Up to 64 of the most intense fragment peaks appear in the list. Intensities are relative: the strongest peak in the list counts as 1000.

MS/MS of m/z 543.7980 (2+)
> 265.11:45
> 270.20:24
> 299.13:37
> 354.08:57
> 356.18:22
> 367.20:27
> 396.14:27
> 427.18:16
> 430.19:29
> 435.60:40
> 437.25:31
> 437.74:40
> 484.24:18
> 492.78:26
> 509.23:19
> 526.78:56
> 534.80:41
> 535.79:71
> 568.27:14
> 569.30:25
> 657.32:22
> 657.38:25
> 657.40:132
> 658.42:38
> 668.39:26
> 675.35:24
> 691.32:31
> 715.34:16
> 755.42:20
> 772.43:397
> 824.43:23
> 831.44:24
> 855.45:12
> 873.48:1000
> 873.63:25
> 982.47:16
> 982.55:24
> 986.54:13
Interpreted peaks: 657.40 y6, 772.43 y7 +D, 873.48 y8 +T, 437.25 y8²⁺, 430.19 b4, 657.32 b6 +IN, 755.42 y7-NH3, 855.45 y8-H2O, 534.80 precursor-H2O²⁺
Best match: NVTDINAALR (prob. 90%)
Mods: none
Elemental formula: C45H79N15O16
Calculated mass: 1085.5829 Da
Intensity explained: 66%
Bonds covered: 4 of 9
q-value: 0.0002
Protein match: Ubiquinone/menaquinone biosynthesis C-methyltransferase UbiE (ubiE, B8GVY5)
Residues: 146-155
Species: Caulobacter vibrioides

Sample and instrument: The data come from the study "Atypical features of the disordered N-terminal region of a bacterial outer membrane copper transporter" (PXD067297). Sampled organism(s): Caulobacter vibrioides NA1000. The sample: strain: NA1000; medium: PYE. Digest: trypsin. The instrument used was timsTOF Pro.